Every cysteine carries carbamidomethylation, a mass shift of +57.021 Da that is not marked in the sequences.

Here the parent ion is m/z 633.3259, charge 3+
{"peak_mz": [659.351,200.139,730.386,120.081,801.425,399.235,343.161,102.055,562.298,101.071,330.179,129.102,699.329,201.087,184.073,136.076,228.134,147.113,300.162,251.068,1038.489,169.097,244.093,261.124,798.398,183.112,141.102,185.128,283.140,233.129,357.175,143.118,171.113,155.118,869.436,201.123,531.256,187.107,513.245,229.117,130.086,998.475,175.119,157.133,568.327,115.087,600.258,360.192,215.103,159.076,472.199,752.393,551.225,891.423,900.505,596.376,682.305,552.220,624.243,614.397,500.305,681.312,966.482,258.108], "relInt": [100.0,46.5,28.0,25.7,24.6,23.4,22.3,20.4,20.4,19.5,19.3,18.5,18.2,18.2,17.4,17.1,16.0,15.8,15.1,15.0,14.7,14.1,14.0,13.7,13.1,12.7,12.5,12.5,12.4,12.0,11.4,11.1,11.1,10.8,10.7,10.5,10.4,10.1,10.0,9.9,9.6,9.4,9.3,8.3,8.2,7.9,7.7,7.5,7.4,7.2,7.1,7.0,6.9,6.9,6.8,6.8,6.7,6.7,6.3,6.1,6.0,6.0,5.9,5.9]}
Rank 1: VDQVEGAVAEVAAPYVH[+15.9949]K
Confidence in the match: medium, 65%
Marked peaks:
- immonium Q, 101.071
- immonium E, 102.055
- y1-H2O, 129.102
- y1-NH3, 130.086
- immonium Y, 136.076
- AP-CO internal, 141.102
- AV-CO internal, 143.118
- y1, 147.113
- AP internal, 169.097
- AV internal, 171.113
- a2, 187.107
- QV-CO internal, 200.139
- AE internal, 201.087
- VE-CO internal, 201.123
- b2, 215.103
- QV internal, 228.134
- VE internal, 229.117
- PY-CO internal, 233.129
- DQ internal, 244.093
- EGA internal, 258.108
- PY internal, 261.124
- y2-NH3, 283.140
- y5++, 330.179
- b3, 343.161
- QVE internal, 357.175
- PYV internal, 360.192
- y3, 399.235
- PYVH[+15.9949] internal, 513.245
- y4, 562.298
- y5, 659.351
- b7-NH3, 682.305
- b7, 699.329
- y6, 730.386
- b8, 798.398
- y7, 801.425
- b9, 869.436
- b10, 998.475

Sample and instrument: The origin of the sample is Chlorella vulgaris. The sample: material: whole cells; treatment: spark discharge; extract: pellet; time: directly processed. Proteins were proteolysed with trypsin. Instrument: Q Exactive, HCD.